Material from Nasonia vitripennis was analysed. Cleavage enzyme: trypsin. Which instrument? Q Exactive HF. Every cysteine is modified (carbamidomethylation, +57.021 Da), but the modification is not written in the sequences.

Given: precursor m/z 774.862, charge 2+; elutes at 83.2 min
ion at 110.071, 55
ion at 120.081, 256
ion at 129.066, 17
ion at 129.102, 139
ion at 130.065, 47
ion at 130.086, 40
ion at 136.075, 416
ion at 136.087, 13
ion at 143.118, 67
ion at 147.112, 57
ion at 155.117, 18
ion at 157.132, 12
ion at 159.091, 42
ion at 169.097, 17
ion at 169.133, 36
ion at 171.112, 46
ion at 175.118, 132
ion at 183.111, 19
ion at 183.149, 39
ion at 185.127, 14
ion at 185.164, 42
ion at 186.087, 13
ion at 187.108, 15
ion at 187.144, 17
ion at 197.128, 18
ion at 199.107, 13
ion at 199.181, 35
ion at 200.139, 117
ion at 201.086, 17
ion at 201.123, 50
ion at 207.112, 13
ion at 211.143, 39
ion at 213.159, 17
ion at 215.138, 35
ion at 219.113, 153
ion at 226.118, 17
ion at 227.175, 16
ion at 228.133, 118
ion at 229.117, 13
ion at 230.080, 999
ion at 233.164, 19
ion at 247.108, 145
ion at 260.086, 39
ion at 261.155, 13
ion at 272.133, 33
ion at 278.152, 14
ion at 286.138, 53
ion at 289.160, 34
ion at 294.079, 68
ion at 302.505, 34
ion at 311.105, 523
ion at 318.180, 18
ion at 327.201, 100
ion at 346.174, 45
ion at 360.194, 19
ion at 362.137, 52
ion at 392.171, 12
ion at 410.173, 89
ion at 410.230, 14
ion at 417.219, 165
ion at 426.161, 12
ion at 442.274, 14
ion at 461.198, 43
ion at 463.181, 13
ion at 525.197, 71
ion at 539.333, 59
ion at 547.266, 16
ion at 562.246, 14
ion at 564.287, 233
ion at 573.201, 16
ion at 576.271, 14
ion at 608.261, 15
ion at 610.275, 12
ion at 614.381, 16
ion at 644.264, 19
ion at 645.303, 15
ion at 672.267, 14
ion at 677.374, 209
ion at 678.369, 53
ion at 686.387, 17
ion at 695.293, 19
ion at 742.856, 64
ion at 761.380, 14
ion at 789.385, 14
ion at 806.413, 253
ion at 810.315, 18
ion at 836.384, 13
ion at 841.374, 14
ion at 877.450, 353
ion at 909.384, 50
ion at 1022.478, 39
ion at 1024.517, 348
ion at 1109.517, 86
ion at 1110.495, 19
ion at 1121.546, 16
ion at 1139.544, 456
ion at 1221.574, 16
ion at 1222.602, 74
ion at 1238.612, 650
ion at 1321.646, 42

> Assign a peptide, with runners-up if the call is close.
  YM[+15.9949]VDFAEIFGANR, probability 99%

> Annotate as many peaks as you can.
120.081  imm(F)
129.066  GA internal
136.075  imm(Y)
175.118  y1
186.087  AN internal
201.086  AE internal
219.113  FA internal
247.108  b2-CH4SO
272.133  y2-NH3
289.160  y2
311.105  b2
318.180  IFG internal
346.174  b3-CH4SO
360.194  y3
362.137  M[+15.9949]VD internal
410.173  b3
417.219  y4
461.198  b4-CH4SO
463.181  DFAE internal
525.197  b4
564.287  y5
672.267  b5
677.374  y6
742.856  precursor-CH4SO++
789.385  y7-NH3
806.413  y7
877.450  y8
1024.517  y9
1139.544  y10
1221.574  y11-NH3
1238.612  y11
1321.646  y12-CH4SO

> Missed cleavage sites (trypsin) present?
Missed cleavages: none.

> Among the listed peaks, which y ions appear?
y1, y2, y3, y4, y5, y6, y7, y8, y9, y10 and y11.

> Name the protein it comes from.
Membrane metallo-endopeptidase-like 1 (A0A7M7H6E2), residues 258 to 270.

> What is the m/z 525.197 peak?
m/z 525.197 is due to b4, that is, the first 4 residues (YMVD), charge 1+.